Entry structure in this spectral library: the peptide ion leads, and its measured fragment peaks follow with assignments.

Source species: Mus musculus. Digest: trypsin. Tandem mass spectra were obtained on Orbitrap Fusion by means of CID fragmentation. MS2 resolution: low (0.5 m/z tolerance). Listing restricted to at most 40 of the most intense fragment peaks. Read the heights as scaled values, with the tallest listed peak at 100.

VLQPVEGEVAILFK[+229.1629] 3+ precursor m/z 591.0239
1248.5, 1 | 1137.7, 2 | 1136.5, 6 | 1135.5, 8 | 1023.6, 5 | 1022.4, 5 | 908.5, 2 | 780.0, 1
749.5, 1 | 716.3, 9 "y11^2+" | 707.2, 2 | 698.8, 40 "b13^2+" | 666.4, 1 | 637.7, 4 "y3 iso1" | 636.5, 12 "y3" | 625.3, 100 "b12^2+"
624.4, 4 | 618.8, 1 | 573.3, 2 | 568.7, 46 "b11^2+" | 554.8, 1 | 523.7, 80 "y2" | 522.4, 2 | 519.2, 3
512.2, 9 "b10^2+" | 505.5, 2 "y2-H2O" | 476.6, 1 | 376.6, 33 "y1" | 375.5, 2 "y4^2+" | 341.6, 4 "b3" | 319.1, 5 "y3^2+"
Confidence: 99%

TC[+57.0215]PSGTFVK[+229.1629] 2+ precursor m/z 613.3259
965.6, 13 "y7 iso1" | 964.5, 36 "y7" | 850.3, 6 | 841.6, 35 | 840.6, 55 | 839.7, 69 | 832.3, 7 | 831.3, 15
805.0, 8 | 804.1, 13 | 764.3, 6 | 755.6, 11 | 754.5, 15 | 751.3, 5 "b7" | 733.4, 5 "b7-H2O" | 689.8, 7
681.6, 15 | 635.5, 8 | 622.5, 9 "y3" | 607.2, 20 | 604.5, 39 "prec-H2O^2+" | 601.6, 16 | 597.7, 5 | 596.0, 5
595.2, 5 | 582.0, 11 | 580.6, 6 | 560.7, 6 | 559.9, 7 | 536.9, 11 | 484.0, 6 | 483.0, 100 "y7^2+"
475.4, 18 "y2" | 474.0, 12 "y7-H2O^2+" | 472.6, 5 | 458.4, 9 "y2-NH3" | 377.4, 5 "y1 iso1" | 376.4, 22 "y1" | 262.3, 13 "b2" | 230.3, 8
Confidence: 95%